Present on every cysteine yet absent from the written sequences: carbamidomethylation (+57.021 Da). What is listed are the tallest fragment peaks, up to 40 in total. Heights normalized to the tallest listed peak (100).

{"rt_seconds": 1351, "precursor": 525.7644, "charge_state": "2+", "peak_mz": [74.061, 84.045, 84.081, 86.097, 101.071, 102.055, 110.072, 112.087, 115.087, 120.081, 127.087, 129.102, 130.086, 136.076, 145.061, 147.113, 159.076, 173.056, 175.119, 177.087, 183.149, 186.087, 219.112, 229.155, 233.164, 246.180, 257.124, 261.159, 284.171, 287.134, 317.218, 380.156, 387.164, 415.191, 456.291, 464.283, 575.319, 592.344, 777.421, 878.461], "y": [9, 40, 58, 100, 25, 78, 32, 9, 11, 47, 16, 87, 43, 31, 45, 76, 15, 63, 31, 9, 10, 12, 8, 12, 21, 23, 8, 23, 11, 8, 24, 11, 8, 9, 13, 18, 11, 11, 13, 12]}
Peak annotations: 147.113 = y1, 246.180 = y2, 317.218 = y3, 464.283 = y4, 592.344 = y5, 777.421 = y7, 173.056 = b1, 129.102 = y1-H2O, 130.086 = y1-NH3, 229.155 = y2-NH3, 575.319 = y5-NH3, 145.061 = a1, 287.134 = int. TGQ, 415.191 = int. TGQQ, 74.061 = imm T, 84.045 = imm E-H2O, 84.081 = imm K-NH3, 101.071 = imm Q, 102.055 = imm E, 120.081 = imm F
Peptide: (carb)-ETGQQFAVK, confident
Intensity explained: 64%
Precursor neutral mass: 1049.514 Da

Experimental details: Sample: Homo sapiens. Experimental condition: material: lung tissue; clinical group: lung squamous cell carcinoma tumor; method: label-free LC-MS/MS, Q Exactive, basic reversed-phase fractionation; fraction: bRPLC fraction 12. Digestion: trypsin. Fragmentation mode: HCD.